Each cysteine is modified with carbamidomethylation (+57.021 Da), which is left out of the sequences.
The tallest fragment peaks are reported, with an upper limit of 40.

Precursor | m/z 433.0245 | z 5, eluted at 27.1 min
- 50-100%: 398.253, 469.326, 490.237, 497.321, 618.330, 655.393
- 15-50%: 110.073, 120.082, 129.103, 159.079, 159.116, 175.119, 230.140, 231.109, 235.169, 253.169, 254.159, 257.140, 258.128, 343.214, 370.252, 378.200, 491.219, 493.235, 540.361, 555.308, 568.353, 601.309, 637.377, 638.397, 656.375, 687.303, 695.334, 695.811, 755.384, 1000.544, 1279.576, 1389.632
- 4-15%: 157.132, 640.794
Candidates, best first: {"IRGAVASVQFDDFHKNSNR": 0.99}
PTMs: none | Formula: C93H145N31O29 | Calculated mass: 2160.0824 Da | Precursor error: +1.7 ppm | Backbone bonds with an ion: 9 of 18 | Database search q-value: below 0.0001
What each peak is: y1 175.119 | y4 490.237 | y5 618.330 | y6 755.384 | y6 2+ 378.200 | y10 1279.576 | b4 398.253 | b5 497.321 | b6 568.353 | b7 655.393 | y5-NH3 601.309 | y11-H2O 1389.632 | y11-NH3 2+ 695.811 | b2-NH3 253.169 | b7-H2O 637.377 | b13-NH3 2+ 695.334 | a5 469.326 | a6 540.361 | imm H 110.073 | imm F 120.082

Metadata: Organism of origin: Cyprinus carpio. Conditions of this sample: material: skin mucus; treatment: non-exposed control; group: non-exposed control. Proteolytic enzyme: trypsin. The experiment used TripleTOF 5600 as its mass spectrometer.